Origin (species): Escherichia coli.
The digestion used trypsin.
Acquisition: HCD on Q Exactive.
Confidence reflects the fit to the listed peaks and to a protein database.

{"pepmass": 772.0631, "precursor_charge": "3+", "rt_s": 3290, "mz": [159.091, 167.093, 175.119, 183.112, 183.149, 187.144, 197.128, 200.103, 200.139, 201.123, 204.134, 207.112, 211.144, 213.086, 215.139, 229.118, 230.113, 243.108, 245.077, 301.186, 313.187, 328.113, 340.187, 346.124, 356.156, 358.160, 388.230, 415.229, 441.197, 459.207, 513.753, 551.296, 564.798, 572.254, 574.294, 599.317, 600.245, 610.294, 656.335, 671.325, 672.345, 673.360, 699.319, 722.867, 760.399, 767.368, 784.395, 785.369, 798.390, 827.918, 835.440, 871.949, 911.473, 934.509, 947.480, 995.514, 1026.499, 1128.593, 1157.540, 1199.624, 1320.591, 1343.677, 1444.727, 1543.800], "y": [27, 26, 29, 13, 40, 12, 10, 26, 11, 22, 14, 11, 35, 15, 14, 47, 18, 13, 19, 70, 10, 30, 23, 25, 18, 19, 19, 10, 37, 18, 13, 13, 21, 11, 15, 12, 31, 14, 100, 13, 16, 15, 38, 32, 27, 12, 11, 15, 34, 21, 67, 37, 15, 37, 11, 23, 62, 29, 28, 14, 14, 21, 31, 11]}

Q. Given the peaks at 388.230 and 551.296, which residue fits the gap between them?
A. The gap amounts to 163.066; the matching residue is tyrosine (Y) at residue mass 163.063.

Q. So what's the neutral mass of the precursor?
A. Subtract 1.00728 from the m/z and multiply the result by 3: 2313.167 Da.

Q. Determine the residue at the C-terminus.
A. Arginine, R.

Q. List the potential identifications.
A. IDETIAQVTGSAH[Carbamidomethyl]VGNLYVNR
P(correct): 90%

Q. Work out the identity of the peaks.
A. 175.119 y1, 388.230 y3, 551.296 y4, 835.440 y7, 934.509 y8, 1128.593 y9, 564.798 y9++, 1199.624 y10, 1343.677 y12, 672.345 y12++, 1444.727 y13, 722.867 y13++, 1543.800 y14, 871.949 y16++, 229.118 b2, 358.160 b3, 459.207 b4, 827.918 y15-NH3++, 441.197 b4-H2O, 201.123 a2, 313.187 int(IAQ), 328.113 int(DET-H2O), 346.124 int(DET)

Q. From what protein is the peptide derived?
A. Bifunctional protein PutA (putA, P09546), residues 1056 to 1076.

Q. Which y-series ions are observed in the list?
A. y1, y3, y4, y7, y8, y9, y10, y12, y13, y14 and y16.